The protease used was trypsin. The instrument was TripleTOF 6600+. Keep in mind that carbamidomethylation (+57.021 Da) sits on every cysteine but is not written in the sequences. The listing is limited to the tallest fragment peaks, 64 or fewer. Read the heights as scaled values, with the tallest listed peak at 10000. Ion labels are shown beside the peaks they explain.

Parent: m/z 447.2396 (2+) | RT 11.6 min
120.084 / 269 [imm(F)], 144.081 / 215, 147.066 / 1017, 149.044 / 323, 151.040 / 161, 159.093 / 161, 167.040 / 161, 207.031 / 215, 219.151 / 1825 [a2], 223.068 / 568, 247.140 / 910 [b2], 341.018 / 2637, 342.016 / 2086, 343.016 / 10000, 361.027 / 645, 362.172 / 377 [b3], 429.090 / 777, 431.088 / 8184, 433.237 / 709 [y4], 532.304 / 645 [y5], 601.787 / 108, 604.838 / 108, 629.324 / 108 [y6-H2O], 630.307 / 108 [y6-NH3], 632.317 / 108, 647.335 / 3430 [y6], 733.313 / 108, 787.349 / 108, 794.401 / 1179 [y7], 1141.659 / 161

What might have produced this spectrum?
{"VFDVTQGK": "confident, 99%"}

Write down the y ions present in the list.
y4, y5, y6 and y7.

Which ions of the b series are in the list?
b2 and b3.

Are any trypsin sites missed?
No.

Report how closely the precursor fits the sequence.
Calculated m/z 447.2400 implies an error of -0.9 ppm.